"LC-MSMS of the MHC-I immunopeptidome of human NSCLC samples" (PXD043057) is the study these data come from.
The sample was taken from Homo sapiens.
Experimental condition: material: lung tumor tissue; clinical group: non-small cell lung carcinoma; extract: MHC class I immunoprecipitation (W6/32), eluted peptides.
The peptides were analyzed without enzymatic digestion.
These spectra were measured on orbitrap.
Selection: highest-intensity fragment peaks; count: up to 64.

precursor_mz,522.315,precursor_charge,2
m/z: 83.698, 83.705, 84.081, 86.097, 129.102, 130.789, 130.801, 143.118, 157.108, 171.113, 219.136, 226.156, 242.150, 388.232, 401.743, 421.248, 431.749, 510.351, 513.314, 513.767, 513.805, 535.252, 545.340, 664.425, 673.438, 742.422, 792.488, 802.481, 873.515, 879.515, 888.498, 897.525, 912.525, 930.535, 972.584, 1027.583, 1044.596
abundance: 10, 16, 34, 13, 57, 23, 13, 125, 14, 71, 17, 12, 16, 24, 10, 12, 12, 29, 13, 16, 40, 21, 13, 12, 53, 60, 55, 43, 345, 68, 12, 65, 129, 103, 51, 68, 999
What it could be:
- AVAEKREKL, very high
Formula: C45H82N14O14 | Calculated mass: 1042.6135 Da | Share of listed intensity explained: 36% | Bonds covered: 6 of 8 | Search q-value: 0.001 | Protein's organism: Homo sapiens | Precursor neutral mass: 1042.615 Da
Peak annotations:
545.340: y4
673.438: y5
802.481: y6
401.743: y6++
873.515: y7
972.584: y8
171.113: b2
242.150: b3
912.525: b8
143.118: a2
513.314: parent-H2O++
513.805: parent-NH3++
84.081: imm. K-NH3
86.097: imm. L/I
Likely interfering peptide: RPKKPGQSF [z=2] - b4 510.351, y5 535.252, b6 664.425, b7 792.488, b8 879.515, y8 888.498